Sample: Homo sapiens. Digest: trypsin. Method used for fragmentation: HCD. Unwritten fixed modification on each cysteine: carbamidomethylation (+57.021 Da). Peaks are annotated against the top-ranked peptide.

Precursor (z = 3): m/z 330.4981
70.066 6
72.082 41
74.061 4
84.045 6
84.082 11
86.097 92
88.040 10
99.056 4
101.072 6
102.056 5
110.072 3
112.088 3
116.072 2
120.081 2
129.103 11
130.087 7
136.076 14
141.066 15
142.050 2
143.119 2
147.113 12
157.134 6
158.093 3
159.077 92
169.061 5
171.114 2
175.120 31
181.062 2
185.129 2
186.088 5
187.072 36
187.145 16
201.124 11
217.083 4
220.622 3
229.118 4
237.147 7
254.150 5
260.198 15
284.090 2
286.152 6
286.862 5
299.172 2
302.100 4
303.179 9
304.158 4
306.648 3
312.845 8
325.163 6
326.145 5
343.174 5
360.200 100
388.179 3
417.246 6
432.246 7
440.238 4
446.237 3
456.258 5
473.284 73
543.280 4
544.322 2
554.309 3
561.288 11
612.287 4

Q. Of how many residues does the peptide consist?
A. Number of residues: 8.

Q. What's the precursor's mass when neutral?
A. The expression (m/z − 1.00728) × 3 evaluates to 988.472 Da.

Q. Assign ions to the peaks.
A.
175.12  y1
303.18  y2
440.24  y3
220.62  y3^2+
612.29  y5
306.65  y5^2+
388.18  y6^2+
158.09  y1-NH3
286.15  y2-NH3
74.06  a1
187.15  a2
84.05  imm Q-NH3
86.10  imm L/I
88.04  imm D
101.07  imm Q
110.07  imm H
112.09  imm R-NH3
136.08  imm Y

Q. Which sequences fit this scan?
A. TIYGDHQR
Probability: 99%

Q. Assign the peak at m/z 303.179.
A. m/z 303.179: y2, the last 2 residues (QR), charge 1+.

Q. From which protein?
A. Acetyl-coenzyme A synthetase 2-like, mitochondrial (ACSS1, Q9NUB1), residues 509 to 516.